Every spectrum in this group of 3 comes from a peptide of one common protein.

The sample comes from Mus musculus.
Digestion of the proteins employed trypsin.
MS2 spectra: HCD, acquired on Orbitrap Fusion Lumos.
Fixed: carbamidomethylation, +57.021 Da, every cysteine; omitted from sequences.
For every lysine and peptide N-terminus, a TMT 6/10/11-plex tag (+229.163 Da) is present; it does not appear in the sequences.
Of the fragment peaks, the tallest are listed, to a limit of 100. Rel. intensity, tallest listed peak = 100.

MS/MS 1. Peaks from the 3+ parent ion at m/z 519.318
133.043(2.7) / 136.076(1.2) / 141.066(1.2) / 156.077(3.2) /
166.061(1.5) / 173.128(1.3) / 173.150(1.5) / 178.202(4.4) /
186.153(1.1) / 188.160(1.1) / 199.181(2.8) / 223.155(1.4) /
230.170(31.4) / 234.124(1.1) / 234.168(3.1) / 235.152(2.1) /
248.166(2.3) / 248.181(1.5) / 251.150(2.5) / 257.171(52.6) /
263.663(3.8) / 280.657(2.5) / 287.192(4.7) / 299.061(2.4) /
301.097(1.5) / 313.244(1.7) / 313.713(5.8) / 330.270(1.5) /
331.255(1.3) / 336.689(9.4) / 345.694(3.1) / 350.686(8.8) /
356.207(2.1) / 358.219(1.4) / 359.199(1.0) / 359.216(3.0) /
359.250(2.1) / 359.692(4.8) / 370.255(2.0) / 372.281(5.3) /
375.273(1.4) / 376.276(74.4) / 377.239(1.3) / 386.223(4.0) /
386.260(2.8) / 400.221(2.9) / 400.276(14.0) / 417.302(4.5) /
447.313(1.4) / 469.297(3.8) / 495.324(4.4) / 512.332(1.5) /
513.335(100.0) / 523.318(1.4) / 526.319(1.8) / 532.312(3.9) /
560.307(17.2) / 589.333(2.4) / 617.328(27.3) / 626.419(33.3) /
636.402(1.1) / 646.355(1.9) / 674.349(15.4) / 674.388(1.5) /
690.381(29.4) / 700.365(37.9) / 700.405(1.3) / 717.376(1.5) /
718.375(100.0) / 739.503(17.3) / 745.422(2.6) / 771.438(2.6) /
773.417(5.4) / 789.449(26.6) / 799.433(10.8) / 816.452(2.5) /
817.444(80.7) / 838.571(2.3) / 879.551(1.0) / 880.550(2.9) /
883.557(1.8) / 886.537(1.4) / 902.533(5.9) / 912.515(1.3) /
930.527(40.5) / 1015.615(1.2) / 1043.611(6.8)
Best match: GLCGTVLIHK
Confidence in the match: high
Fragment assignments: 376.28 y1, 513.34 y2, 257.17 y2++, 626.42 y3, 313.71 y3++, 739.50 y4, 370.26 y4++, 838.57 y5, 287.19 b1, 400.28 b2, 560.31 b3, 617.33 b4, 718.38 b5, 817.44 b6, 930.53 b7, 1043.61 b8, 359.25 y1-NH3, 495.32 y2-H2O, 700.37 b5-H2O, 799.43 b6-H2O, 912.52 b7-H2O, 372.28 a2, 532.31 a3, 589.33 a4, 690.38 a5, 789.45 a6, 902.53 a7, 1015.62 a8, 223.16 internal IH-CO, 251.15 internal IH, 133.04 imm. C(cam), 230.17 cleaved tag

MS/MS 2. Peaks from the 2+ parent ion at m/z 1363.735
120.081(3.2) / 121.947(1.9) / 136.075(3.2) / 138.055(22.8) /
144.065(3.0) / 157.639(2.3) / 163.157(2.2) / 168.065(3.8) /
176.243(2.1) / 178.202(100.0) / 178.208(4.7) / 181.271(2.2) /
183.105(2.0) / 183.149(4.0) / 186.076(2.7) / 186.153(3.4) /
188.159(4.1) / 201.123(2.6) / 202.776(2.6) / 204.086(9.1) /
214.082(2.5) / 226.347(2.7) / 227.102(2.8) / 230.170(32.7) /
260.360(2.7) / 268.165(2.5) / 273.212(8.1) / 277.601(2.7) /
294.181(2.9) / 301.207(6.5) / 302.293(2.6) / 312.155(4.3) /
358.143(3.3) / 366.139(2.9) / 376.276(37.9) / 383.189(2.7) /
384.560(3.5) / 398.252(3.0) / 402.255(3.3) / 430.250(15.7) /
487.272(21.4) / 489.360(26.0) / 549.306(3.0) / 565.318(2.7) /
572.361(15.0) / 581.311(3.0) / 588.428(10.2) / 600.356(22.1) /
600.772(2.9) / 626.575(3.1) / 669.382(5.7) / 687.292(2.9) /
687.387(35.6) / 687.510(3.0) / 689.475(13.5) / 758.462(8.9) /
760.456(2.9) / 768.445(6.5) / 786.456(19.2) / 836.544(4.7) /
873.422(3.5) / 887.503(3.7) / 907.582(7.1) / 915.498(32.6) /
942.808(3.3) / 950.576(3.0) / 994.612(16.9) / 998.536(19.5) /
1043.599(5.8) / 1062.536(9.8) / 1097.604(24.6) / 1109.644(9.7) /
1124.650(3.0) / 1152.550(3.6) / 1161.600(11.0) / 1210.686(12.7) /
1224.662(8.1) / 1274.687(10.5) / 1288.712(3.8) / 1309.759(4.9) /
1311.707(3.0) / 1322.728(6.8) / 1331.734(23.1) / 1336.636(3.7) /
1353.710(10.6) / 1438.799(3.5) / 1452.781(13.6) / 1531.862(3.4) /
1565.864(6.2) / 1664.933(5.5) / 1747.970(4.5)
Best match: AEGISVEM(ox)VIVEDDSAFTVLK
Confidence in the match: high
Fragment assignments: 376.28 y1, 489.36 y2, 588.43 y3, 689.48 y4, 836.54 y5, 907.58 y6, 994.61 y7, 1109.64 y8, 1224.66 y9, 1353.71 y10, 1452.78 y11, 1565.86 y12, 1664.93 y13, 301.21 b1, 430.25 b2, 487.27 b3, 600.36 b4, 687.39 b5, 786.46 b6, 915.50 b7, 1062.54 b8, 1161.60 b9, 1274.69 b10, 1747.97 y14-CH4SO, 669.38 b5-H2O, 768.45 b6-H2O, 998.54 b8-CH4SO, 1097.60 b9-CH4SO, 1210.69 b10-CH4SO, 1309.76 b11-CH4SO, 1438.80 b12-CH4SO, 273.21 a1, 402.26 a2, 572.36 a4, 758.46 a6, 887.50 a7, 1331.73 precursor-CH4SO++, 201.12 internal IS, 120.08 imm. F, 230.17 cleaved tag

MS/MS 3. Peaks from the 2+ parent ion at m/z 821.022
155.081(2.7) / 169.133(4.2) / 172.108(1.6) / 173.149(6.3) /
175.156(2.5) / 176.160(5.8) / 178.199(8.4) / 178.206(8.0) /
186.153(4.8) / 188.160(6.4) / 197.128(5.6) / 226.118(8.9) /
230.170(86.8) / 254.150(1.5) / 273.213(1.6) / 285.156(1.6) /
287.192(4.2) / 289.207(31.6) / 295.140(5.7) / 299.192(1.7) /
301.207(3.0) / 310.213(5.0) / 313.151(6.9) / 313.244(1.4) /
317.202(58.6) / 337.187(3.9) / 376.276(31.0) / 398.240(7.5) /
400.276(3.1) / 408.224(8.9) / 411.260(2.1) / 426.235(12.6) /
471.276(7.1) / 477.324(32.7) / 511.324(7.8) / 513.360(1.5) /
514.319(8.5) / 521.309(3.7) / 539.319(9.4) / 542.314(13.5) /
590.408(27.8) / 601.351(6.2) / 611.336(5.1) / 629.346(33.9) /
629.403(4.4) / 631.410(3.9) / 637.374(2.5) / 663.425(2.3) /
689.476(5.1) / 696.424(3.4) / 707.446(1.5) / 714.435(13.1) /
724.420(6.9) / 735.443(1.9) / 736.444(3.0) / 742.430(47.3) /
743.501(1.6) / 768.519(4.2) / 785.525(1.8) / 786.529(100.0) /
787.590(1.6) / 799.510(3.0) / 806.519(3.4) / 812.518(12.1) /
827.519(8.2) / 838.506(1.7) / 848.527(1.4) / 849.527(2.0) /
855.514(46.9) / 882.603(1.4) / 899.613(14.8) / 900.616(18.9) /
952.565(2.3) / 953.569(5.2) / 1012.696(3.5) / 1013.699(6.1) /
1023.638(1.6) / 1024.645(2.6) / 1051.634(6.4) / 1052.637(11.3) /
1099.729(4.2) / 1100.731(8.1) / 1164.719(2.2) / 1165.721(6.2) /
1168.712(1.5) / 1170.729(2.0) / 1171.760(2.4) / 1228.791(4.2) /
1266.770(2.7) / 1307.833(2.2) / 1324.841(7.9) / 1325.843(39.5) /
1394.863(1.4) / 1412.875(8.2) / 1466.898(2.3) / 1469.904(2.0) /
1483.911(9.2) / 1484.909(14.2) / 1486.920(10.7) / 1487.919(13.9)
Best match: SPGASLLPVLTK
Confidence in the match: high
Fragment assignments: 376.28 y1, 477.32 y2, 590.41 y3, 689.48 y4, 786.53 y5, 899.61 y6, 1012.70 y7, 1099.73 y8, 1324.84 y11, 317.20 b1, 471.28 b3, 542.31 b4, 629.35 b5, 742.43 b6, 855.51 b7, 952.57 b8, 1051.63 b9, 1164.72 b10, 768.52 y5-H2O, 611.34 b5-H2O, 724.42 b6-H2O, 289.21 a1, 514.32 a4, 601.35 a5, 714.44 a6, 827.52 a7, 1023.64 a9, 155.08 internal PG, 169.13 internal PV-CO, 197.13 internal PV, 226.12 internal PGA, 310.21 internal LPV, 313.15 internal PGAS, 411.26 internal SLLP, 426.24 internal PGASL, 539.32 internal PGASLL, 230.17 cleaved tag

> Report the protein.
Triokinase/FMN cyclase (Tkfc, Q8VC30).

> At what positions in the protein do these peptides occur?
AEGISVEMVIVEDDSAFTVLK (127-147), GLCGTVLIHK (153-162), SPGASLLPVLTK (511-522).

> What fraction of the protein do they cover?
Residues covered: 43; residues in the protein: 578; coverage: 7%.